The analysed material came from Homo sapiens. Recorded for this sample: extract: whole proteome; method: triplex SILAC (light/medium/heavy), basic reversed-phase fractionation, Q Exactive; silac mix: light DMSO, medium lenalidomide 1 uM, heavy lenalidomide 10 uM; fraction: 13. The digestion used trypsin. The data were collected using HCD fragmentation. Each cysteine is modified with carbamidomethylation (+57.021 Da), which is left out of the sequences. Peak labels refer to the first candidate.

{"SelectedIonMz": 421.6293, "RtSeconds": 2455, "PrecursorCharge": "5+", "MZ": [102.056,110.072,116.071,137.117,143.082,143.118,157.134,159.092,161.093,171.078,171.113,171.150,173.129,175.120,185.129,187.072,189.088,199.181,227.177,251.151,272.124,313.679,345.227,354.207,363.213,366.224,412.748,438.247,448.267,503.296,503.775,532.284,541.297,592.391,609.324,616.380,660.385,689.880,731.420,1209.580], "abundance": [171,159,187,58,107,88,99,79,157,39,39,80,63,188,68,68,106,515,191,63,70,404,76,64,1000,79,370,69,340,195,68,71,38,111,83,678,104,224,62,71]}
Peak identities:
175.120	y1
313.679	y5 2+
363.213	y6 2+
412.748	y7 2+
448.267	y8 2+
541.297	y10 2+
689.880	y13 2+
189.088	b2
609.324	y5-NH3
354.207	y6-H2O 2+
171.078	b2-H2O
272.124	b3-H2O
161.093	a2
143.118	internal-AV-CO
171.113	internal-AV
187.072	internal-GE
251.151	internal-LH
102.056	Imm-E
110.072	Imm-H
159.092	Imm-W
Candidate: STTWLHPVTGEAVVTGHRR
Confidence: 0.90
Molecular formula: C92H146N30O27
Theoretical neutral mass: 2103.0974 Da
Precursor error: +6.0 ppm
Explained intensity: 56%
Bond coverage: 8 of 18
Organism: Homo sapiens
Observed mass: 2103.110 Da
Order not shown by the fragments: S1-T2, T3-H6, P7-T9, G10-E11, T15-R18